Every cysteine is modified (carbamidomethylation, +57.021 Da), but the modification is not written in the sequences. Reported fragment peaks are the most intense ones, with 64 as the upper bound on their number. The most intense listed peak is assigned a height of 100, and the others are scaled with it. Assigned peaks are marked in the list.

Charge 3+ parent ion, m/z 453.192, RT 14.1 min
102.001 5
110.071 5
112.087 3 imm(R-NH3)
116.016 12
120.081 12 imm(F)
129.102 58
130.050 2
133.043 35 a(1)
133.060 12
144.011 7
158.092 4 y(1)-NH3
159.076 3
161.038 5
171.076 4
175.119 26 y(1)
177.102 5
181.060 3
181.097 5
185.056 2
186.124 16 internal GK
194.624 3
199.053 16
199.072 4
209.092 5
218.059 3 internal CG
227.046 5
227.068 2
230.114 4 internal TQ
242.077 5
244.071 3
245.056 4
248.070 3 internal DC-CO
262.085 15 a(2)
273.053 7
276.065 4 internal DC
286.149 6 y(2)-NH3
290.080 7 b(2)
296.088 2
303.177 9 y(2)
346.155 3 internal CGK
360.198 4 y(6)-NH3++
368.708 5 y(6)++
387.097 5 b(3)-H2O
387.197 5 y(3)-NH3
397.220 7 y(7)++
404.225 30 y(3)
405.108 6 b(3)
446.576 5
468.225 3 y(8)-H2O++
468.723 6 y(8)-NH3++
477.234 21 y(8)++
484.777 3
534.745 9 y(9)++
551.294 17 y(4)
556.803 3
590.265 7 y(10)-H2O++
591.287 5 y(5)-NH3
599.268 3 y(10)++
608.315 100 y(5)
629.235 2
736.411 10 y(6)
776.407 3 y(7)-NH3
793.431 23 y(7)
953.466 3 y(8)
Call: CEDCGKGFTQR
Conf.: confident
Intensity explained: 68% | Precursor neutral mass: 1356.554 Da | Residues the ladder does not order: none

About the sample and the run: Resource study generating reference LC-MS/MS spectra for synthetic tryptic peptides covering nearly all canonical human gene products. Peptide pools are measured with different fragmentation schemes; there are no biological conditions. Sample details: run type: standard. Peptides were fragmented with HCD. Origin: chemical peptide synthesis.